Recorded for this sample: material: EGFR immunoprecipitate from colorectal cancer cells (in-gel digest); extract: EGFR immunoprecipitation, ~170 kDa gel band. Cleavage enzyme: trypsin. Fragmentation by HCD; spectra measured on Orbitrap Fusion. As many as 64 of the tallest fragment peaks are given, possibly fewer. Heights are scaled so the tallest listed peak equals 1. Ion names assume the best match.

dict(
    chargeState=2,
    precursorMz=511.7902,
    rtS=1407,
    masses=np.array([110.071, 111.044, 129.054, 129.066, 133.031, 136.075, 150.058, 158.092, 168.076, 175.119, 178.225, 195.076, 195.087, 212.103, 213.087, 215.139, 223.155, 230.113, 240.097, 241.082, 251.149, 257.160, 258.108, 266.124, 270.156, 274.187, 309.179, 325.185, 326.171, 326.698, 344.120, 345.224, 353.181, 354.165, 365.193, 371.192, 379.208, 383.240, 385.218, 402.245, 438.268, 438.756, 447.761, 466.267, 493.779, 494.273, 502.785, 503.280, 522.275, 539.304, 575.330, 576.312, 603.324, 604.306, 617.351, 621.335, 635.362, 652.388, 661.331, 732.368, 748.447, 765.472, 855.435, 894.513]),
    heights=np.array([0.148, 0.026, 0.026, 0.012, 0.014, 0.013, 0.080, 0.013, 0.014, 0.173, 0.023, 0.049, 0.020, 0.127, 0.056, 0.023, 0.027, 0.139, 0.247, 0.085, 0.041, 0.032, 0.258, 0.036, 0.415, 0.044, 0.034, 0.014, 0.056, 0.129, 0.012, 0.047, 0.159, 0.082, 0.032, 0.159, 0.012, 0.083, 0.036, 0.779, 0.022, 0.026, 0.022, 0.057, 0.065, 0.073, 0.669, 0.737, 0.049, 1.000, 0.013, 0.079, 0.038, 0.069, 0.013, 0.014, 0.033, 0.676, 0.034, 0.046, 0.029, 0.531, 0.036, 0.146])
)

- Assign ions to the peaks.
  539.30: y5, 402.25: y4, 503.28: parent-NH3²⁺, 652.39: y6, 502.79: parent-H2O²⁺, 765.47: y7, 270.16: y5²⁺, 258.11: b2, 240.10: b2-H2O, 175.12: y1, 371.19: b3, 353.18: b3-H2O, 110.07: imm H, 894.51: y8, 230.11: a2, 326.70: y6²⁺, 241.08: b2-NH3, 383.24: y7²⁺, 354.17: b3-NH3, 604.31: b5-NH3, 466.27: b4-H2O, 522.28: y5-NH3, 345.22: y3, 732.37: b7-NH3, 274.19: y2, 251.15: int LH, 603.32: b5-H2O, 385.22: y4-NH3, 266.12: int HGA, 661.33: b6-NH3, 635.36: y6-NH3, 257.16: y2-NH3, 365.19: int HGAV, 748.45: y7-NH3, 223.16: int LH-CO, 438.76: y8-H2O²⁺, 447.76: y8²⁺, 195.09: int HG, 621.34: b5, 158.09: y1-NH3, 129.07: int GA, 379.21: int LHGA

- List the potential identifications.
  QEILHGAVR
Reliability: firm

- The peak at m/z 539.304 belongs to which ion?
  m/z 539.304 corresponds to y5, i.e. the last 5 residues (HGAVR), charge 1+.